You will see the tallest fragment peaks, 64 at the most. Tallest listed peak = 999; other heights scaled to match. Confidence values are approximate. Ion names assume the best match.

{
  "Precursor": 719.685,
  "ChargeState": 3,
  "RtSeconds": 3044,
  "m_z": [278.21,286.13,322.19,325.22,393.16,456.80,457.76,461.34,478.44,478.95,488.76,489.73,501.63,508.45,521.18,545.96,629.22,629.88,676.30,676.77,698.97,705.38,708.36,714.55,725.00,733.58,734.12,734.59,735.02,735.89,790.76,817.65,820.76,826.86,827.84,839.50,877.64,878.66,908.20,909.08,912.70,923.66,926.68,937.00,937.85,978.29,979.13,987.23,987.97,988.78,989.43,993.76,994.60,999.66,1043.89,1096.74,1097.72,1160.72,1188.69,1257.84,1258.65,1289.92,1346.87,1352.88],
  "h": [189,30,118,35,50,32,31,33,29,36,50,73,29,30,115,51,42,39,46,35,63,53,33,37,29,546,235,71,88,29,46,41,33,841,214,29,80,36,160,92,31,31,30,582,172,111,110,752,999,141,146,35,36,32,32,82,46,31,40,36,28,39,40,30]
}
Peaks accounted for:
278.21: y2
286.13: b3
325.22: b4-H2O
521.18: y5
676.30: y12^2
733.58: y14^2
826.86: y15^2
908.20: y16^2
978.29: y18-H2O^2
987.23: y18^2
999.66: y9
1096.74: y10
1097.72: y10 isotope
Plausible peptides:
#1 AITGYWGGVRPGEEYGSVMK - 0.99
Formula: C97H145N25O29S; Bond coverage: 10 of 19; Observed mass: 2156.033 Da; Order not shown by the fragments: A1-I2, V9-R10, G12-Y15, G16-V18, M19-K20

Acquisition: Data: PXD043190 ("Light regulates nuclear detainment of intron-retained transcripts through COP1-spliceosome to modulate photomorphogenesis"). Biological source: Arabidopsis thaliana. Conditions of this sample: genotype: DCS4 overexpression (Flag tag); treatment: immunoprecipitation bait DCS4 (Flag tag). Peptides were generated by digestion with trypsin. For these measurements the instrument was Orbitrap Fusion and fragmentation was done by HCD. Fragment masses are of low resolution, good to about 0.5 m/z.